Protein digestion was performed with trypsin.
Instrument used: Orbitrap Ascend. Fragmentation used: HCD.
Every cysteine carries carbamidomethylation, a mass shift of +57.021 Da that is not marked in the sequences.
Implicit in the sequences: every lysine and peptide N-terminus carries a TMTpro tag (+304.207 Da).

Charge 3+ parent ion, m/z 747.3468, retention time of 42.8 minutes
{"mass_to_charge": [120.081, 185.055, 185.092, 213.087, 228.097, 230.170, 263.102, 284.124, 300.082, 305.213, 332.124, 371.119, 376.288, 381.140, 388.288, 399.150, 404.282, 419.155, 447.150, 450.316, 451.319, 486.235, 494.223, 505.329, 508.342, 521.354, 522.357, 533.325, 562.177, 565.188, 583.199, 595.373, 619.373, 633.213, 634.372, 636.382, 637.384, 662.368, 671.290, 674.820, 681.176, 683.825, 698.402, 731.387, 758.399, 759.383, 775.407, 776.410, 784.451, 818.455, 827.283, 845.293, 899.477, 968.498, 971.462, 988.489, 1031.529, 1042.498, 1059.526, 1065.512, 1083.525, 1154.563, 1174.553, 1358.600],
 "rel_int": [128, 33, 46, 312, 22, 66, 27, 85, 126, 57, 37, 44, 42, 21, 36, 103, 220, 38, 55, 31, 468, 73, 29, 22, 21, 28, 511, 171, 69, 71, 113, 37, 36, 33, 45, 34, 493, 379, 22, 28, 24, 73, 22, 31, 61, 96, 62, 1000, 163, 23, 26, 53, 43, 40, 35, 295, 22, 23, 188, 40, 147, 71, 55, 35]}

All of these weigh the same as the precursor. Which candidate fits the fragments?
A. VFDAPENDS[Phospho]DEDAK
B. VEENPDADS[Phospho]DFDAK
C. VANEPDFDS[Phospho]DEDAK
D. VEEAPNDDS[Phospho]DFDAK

Candidate B.

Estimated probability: 99%
Marked peaks: 120.081 imm. F, 185.092 PD-CO internal, 213.087 PD internal, 263.102 DF internal, 284.124 PDA internal, 305.213 whole tag, 376.288 a1, 399.150 PDAD internal, 404.282 b1, 451.319 y1, 505.329 a2, 522.357 y2, 533.325 b2, 619.373 y3-H2O, 634.372 a3, 637.384 y3, 662.368 b3, 681.176 PDADS[Phospho]D internal, 683.825 y10-H3PO4++, 758.399 b4-H2O, 759.383 b4-NH3, 776.410 b4, 784.451 y4, 899.477 y5, 968.498 y6-H3PO4, 971.462 b6-NH3, 988.489 b6, 1031.529 a7, 1042.498 b7-NH3, 1059.526 b7, 1083.525 y7-H3PO4, 1154.563 y8-H3PO4, 1174.553 b8, 1358.600 b10-H3PO4